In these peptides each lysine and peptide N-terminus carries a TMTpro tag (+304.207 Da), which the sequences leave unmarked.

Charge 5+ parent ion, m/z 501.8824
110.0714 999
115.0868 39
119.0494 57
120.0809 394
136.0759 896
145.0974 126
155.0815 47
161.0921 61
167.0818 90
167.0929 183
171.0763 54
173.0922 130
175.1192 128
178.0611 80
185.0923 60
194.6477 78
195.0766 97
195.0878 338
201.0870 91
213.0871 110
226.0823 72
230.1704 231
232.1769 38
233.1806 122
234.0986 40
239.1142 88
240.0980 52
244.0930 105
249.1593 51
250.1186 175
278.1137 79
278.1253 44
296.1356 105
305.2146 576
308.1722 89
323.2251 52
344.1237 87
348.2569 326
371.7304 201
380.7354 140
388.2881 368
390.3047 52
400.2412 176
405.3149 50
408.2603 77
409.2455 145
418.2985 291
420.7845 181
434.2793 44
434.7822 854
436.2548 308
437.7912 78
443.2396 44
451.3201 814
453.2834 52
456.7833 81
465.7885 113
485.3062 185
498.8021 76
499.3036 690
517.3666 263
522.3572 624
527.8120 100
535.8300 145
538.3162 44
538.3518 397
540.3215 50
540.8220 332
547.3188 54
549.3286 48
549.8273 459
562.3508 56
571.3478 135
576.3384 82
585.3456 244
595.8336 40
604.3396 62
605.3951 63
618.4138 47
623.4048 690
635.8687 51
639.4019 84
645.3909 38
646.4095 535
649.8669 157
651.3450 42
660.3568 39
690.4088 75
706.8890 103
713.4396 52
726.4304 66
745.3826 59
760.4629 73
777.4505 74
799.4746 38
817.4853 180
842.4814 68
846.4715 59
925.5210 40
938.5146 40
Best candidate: MKETAENYLGHTAK (prob. 0.99)
Mods: only the fixed ones | Monoisotopic mass: 2504.3879 Da | Precursor mass error: -4.9 ppm | Intensity explained: 64% | Neutral mass: 2504.376 Da | Residues the ladder does not order: none
Peak identities: 451.3201 is y1+ +K, 522.3572 is y2+ +A, 623.4048 is y3+ +T, 760.4629 is y4+ +H, 380.7354 is y4++, 817.4853 is y5+ +G, 409.2455 is y5++, 465.7885 is y6++ +L, 547.3188 is y7++ +Y, 604.3396 is y8++ +N, 436.2548 is b1+ +M, 434.7822 is b2++ +K, 499.3036 is b3++ +E, 549.8273 is b4++ +T, 585.3456 is b5++ +A, 649.8669 is b6++ +E, 706.8890 is b7++ +N, 605.3951 is y3-H2O+, 371.7304 is y4-H2O++, 799.4746 is y5-H2O+, 400.2412 is y5-H2O++, 456.7833 is y6-H2O++, 538.3162 is y7-H2O++, 595.8336 is y8-NH3++, 540.8220 is b4-H2O++, 576.3384 is b5-H2O++, 408.2603 is a1+, 145.0974 is int(TA-CO), 155.0815 is int(TA-H2O), 167.0929 is int(GH-CO), 173.0922 is int(TA), 195.0878 is int(GH), 201.0870 is int(AE), 226.0823 is int(EN-H2O), 239.1142 is int(HT), 244.0930 is int(EN), 250.1186 is int(NY-CO), 278.1137 is int(NY), 278.1253 is int(GHT-H2O), 296.1356 is int(GHT), 308.1722 is int(LGH), 562.3508 is int(KE), 110.0714 is imm H, 136.0759 is imm Y, 305.2146 is cleaved tag

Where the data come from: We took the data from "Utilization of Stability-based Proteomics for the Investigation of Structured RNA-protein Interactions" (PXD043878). The biological source of the sample is Homo sapiens. Sample details: strain: LNCaP; material: nuclear lysate. Enzyme: trypsin. Fragment spectra were generated by HCD and measured on Orbitrap Exploris 480.